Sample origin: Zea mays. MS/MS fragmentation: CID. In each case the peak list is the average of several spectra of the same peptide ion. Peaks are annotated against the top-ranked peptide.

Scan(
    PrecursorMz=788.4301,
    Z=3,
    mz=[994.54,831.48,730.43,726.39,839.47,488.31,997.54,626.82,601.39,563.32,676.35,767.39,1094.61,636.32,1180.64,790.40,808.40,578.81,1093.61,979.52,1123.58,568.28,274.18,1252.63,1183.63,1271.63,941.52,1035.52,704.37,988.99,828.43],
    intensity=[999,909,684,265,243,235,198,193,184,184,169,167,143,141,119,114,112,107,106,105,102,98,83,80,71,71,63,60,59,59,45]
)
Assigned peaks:
y2 +VR: 274.18
y4 +TL: 488.31
y5 +I: 601.39
y6 +E: 730.43
y7 +T: 831.48
y8 +Y: 994.54
y9 +V: 1093.61
y10 +S: 1180.64
b5: 563.32
b6 +Y: 726.39
b7 +I: 839.47
b9 +TG: 997.54
b10 +W: 1183.63
b17^2: 988.99
b9-18: 979.52
b11-18: 1252.63
b11-18^2: 626.82
b12-18^2: 676.35
b14-18^2: 808.40
y9+i: 1094.61
Top candidate: AQHLIYITGWSVYTEITLVR
Chance of being right: 0.99
Calculated monoisotopic mass: 2362.2685 Da
Backbone bonds with an ion: 13 of 19
Order not fixed by the main ion series: A1-I5, T8-G9, V19-R20